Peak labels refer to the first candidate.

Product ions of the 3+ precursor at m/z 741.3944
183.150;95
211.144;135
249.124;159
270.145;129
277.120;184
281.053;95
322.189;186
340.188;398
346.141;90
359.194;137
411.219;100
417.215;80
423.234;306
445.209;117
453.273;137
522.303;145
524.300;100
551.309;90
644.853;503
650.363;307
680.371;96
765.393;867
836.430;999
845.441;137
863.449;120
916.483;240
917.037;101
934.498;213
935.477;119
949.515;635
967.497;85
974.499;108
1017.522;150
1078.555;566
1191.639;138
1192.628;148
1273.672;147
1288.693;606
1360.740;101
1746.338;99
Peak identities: internal PL-CO 183.150, internal PL 211.144, a2+ 249.124, b2+ 277.120, y2+ 322.189, internal PLE 340.188, b3-H2O+ 346.141, internal SSLA 359.194, y3+ 423.234, b4-H2O+ 445.209, internal PLEL 453.273, y4+ 522.303, y11++ 644.853, y5+ 650.363, y12++ 680.371, y6+ 765.393, y7+ 836.430, b8-H2O+ 845.441, b8+ 863.449, b9-H2O+ 916.483, b9+ 934.498, y8+ 949.515, y9+ 1078.555, y10+ 1191.639, b12+ 1273.672, y11+ 1288.693
Sequences that fit:
1. FESVLSSLAPLELADQVTFR (confidence 99%)
Modifications: none
Chemical formula: C101H160N24O32
Precursor mass error: -0.8 ppm
Explained intensity: 84%
Cleavages seen: 12 of 19
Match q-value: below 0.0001
Protein match: DNA integrity scanning protein DisA (disA, A0A0D8FUP1)
Precursor neutral mass: 2221.161 Da
Residues the ladder does not order: F1-E2, S3-L8, F19-R20

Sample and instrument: The sample was taken from Ferrimicrobium acidiphilum DSM 19497. The enzyme used for digestion was trypsin. Mass spectrometer Orbitrap Fusion, fragmentation HCD.